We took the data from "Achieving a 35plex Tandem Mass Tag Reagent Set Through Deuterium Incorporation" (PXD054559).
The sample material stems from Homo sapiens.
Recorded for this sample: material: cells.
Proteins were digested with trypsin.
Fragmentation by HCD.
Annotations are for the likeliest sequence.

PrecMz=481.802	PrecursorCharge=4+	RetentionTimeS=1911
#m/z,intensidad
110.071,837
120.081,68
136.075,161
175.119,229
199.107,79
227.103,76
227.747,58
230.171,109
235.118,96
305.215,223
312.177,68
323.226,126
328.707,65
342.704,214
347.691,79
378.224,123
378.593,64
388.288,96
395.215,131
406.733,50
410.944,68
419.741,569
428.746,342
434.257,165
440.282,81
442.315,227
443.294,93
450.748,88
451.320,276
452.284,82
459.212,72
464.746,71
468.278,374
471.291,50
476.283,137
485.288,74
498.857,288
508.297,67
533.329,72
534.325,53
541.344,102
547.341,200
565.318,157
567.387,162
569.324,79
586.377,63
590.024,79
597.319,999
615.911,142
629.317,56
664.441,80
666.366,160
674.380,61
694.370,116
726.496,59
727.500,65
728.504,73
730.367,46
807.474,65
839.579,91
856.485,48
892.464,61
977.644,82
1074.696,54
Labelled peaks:
* 451.320 = y1+ +K(tmtpro)
* 442.315 = y2++ +K(tmtpro)
* 498.857 = y3++ +I
* 567.387 = y4++ +H
* 378.593 = y4+++
* 615.911 = y5++ +P
* 410.944 = y5+++
* 664.441 = y6++ +P
* 443.294 = y6+++
* 468.278 = b1+ +(tmtpro)-Y
* 597.319 = b2+ +E
* 694.370 = b3+ +P
* 464.746 = b5++ +PH
* 440.282 = a1+
* 569.324 = a2+
* 199.107 = internal EP-CO
* 227.103 = internal EP
* 235.118 = internal PH
* 110.071 = Imm-H
* 136.075 = Imm-Y
* 305.215 = tag ion
Possible peptides:
1. (tmtpro)-YEPPHIK(tmtpro)K(tmtpro) (0.99)
Calculated mass: 1923.1764 Da
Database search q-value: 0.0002
Taxon: Homo sapiens
Observed mass: 1923.179 Da